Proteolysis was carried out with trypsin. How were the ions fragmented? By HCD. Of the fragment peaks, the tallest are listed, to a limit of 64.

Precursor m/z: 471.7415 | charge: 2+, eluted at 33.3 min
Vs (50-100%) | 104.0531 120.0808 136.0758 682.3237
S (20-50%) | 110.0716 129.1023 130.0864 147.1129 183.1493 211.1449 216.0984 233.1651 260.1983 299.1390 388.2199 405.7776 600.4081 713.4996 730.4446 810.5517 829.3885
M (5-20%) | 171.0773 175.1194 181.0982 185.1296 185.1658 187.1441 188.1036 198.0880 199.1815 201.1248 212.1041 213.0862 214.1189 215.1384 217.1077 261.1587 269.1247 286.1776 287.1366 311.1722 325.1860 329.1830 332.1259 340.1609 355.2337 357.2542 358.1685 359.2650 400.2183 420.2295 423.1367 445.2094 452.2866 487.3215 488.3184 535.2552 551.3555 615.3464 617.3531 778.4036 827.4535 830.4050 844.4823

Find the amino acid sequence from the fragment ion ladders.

At charge 2+, a precursor m/z of 471.7415 gives a neutral mass of 941.468 Da.

y ions in order from the C-terminus, measured from water plus a proton (19.018):
y1 147.1129: +128.0951 = K
y2 260.1983: +113.0854 = L/I
y3 420.2295: +160.0312 = C(+57.02)
y4 535.2552: +115.0257 = D
y5 682.3237: +147.0685 = F
y6 829.3885: +147.0648 = F
From the last y ion to the whole peptide (MH+): 113.09 = L/I

Matched to LFFDC[Carbamidomethyl]LK, 941.468 Da calc. The masses do not tell L from I, so that choice is not read from the ladders.

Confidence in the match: confident
Assigned peaks: 120.0808 is imm(F); 129.1023 is y1-18; 130.0864 is y1-17; 147.1129 is y1; 233.1651 is a2; 260.1983 is y2; 261.1587 is b2; 420.2295 is y3; 423.1367 is int(FDC[Carbamidomethyl]); 535.2552 is y4; 682.3237 is y5; 829.3885 is y6